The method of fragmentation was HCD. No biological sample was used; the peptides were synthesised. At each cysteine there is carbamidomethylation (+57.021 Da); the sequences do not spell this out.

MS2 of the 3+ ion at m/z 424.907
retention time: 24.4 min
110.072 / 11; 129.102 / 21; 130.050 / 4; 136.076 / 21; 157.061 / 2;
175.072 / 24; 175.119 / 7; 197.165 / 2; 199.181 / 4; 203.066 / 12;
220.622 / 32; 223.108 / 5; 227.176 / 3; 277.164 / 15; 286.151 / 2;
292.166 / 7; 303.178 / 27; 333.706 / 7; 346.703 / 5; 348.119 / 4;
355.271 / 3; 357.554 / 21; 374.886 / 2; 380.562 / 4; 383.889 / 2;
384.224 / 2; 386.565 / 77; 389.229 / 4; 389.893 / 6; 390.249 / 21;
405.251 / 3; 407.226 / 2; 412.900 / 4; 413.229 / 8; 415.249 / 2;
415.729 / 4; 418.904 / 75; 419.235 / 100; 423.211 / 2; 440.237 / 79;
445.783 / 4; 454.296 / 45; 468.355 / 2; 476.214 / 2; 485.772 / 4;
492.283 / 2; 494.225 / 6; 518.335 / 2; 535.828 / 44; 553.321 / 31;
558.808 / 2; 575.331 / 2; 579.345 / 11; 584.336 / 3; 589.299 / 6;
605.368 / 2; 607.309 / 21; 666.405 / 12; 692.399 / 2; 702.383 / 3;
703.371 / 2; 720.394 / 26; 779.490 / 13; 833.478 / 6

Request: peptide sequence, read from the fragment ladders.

Charge 3+ and m/z 424.907 put the neutral mass of the precursor at 1271.699 Da.

Reading from the C-terminal end, the y series starts at water plus a proton (19.018):
y1 175.119: +156.101 = R
y2 303.178: +128.059 = Q
y3 440.237: +137.059 = H
y4 553.321: +113.084 = L/I
y5 666.405: +113.084 = L/I
y6 779.490: +113.085 = L/I
Subtract the last y ion from the whole peptide (MH+): 493.22 = a stretch of undetermined residues

In the b series, reading runs from the N-terminus and begins at a proton (1.007):
b2 203.066: +202.059 = possibly A + M, or D + S
b4 494.225: +291.159 = possibly K + Y
b5 607.309: +113.084 = L/I
b6 720.394: +113.085 = L/I
b7 833.478: +113.084 = L/I
The gap from the last b ion to the whole peptide (MH+, less water) is 421.22, which corresponds to a stretch of undetermined residues

Combined: [202.059][291.159]LLLHQR. These steps give only the mass of each gap. L is written for L/I.

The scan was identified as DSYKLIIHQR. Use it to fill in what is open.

The gap of 202.059 is DS, calculated 202.059.
The gap of 291.159 is YK, calculated 291.158.
Total: 1271.699 Da calculated, 1271.699 Da from the precursor.

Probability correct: 99%
Fragment ions: immonium H = 110.072 | immonium Y = 136.076 | a2 = 175.072 | y1 = 175.119 | int. LI-CO = 199.181 | b2 = 203.066 | y3^2+ = 220.622 | int. LI = 227.176 | y4^2+ = 277.164 | y2-NH3 = 286.151 | int. YK = 292.166 | y2 = 303.178 | y5^2+ = 333.706 | b3-H2O = 348.119 | int. KLI = 355.271 | y8^3+ = 357.554 | y9^3+ = 386.565 | y6^2+ = 390.249 | int. YKL = 405.251 | precursor-H2O^3+ = 418.904 | precursor-NH3^3+ = 419.235 | y3-NH3 = 423.211 | y3 = 440.237 | y7-NH3^2+ = 445.783 | y7^2+ = 454.296 | int. KLII = 468.355 | b4-H2O = 476.214 | b8^2+ = 485.772 | int. SYKL = 492.283 | b4 = 494.225 | int. YKLI = 518.335 | y8^2+ = 535.828 | y4 = 553.321 | y9^2+ = 579.345 | b5-H2O = 589.299 | b5 = 607.309 | y5 = 666.405 | a6 = 692.399 | b6-H2O = 702.383 | b6-NH3 = 703.371 | b6 = 720.394 | y6 = 779.490 | b7 = 833.478